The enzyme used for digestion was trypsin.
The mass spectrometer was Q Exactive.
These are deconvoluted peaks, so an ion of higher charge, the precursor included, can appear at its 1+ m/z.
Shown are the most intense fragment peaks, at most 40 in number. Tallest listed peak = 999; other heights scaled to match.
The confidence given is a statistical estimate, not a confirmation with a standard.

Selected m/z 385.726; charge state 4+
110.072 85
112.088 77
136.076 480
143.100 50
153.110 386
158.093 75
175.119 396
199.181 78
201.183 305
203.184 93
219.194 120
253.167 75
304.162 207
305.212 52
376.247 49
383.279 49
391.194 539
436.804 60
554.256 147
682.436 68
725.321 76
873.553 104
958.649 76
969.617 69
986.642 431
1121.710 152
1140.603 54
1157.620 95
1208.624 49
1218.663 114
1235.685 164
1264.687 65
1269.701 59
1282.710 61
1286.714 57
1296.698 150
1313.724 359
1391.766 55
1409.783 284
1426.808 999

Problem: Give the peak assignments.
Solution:
m/z 175.119: y1
m/z 304.162: y2
m/z 391.194: y3
m/z 554.256: y4
m/z 725.321: y6
m/z 1157.620: y7
m/z 1313.724: y8
m/z 1426.808: y9
m/z 383.279: b3
m/z 436.804: b5^2
m/z 986.642: b6
m/z 158.093: y1-17
m/z 1140.603: y7-17
m/z 1296.698: y8-17
m/z 1409.783: y9-17
m/z 969.617: b6-17
m/z 199.181: a2
m/z 958.649: a6
m/z 112.088: Imm-R-17
m/z 136.076: Imm-Y
m/z 305.212: whole tag

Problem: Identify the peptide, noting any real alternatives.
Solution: LLRK[+304.2054]GNYSER [very high, 99%]

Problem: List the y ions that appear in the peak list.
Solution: y1, y2, y3, y4, y6, y7, y8 and y9.

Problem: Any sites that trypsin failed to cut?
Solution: Total missed: 2 (after R3 and K4).